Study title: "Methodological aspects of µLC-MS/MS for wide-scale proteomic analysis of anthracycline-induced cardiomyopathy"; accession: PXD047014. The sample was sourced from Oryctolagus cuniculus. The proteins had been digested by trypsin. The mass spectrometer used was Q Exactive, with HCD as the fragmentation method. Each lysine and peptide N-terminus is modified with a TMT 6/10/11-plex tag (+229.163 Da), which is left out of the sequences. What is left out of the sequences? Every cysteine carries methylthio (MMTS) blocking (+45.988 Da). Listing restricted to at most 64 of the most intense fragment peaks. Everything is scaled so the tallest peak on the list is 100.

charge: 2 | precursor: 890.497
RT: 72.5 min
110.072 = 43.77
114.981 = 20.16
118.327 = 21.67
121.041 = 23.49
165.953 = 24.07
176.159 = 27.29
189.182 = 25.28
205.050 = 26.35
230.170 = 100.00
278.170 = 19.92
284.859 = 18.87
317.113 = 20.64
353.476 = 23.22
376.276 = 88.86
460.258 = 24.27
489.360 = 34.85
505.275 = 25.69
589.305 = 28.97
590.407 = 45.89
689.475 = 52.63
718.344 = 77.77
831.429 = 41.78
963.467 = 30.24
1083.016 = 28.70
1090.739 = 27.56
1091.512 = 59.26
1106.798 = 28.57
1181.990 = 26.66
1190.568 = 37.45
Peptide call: TEEELMEVTLK
Confidence in the match: 0.99
Modifications: only the fixed ones
Elemental formula: C72[13C]8H136N14[15N]2O26S
Monoisotopic mass: 1778.9741 Da
Share of listed intensity explained: 53%
Measured neutral mass: 1778.979 Da
Assignments:
110.072 = 43.77 "unknown"
114.981 = 20.16 "unknown"
118.327 = 21.67 "unknown"
121.041 = 23.49 "unknown"
165.953 = 24.07 "unknown"
176.159 = 27.29 "unknown"
189.182 = 25.28 "unknown"
205.050 = 26.35 "unknown"
230.170 = 100.00 "cleaved tag"
278.170 = 19.92 "unknown"
284.859 = 18.87 "unknown"
317.113 = 20.64 "unknown"
353.476 = 23.22 "unknown"
376.276 = 88.86 "y1"
460.258 = 24.27 "b2"
489.360 = 34.85 "y2"
505.275 = 25.69 "unknown"
589.305 = 28.97 "b3"
590.407 = 45.89 "y3"
689.475 = 52.63 "y4"
718.344 = 77.77 "b4"
831.429 = 41.78 "b5"
963.467 = 30.24 "unknown"
1083.016 = 28.70 "unknown"
1090.739 = 27.56 "unknown"
1091.512 = 59.26 "b7"
1106.798 = 28.57 "unknown"
1181.990 = 26.66 "unknown"
1190.568 = 37.45 "unknown"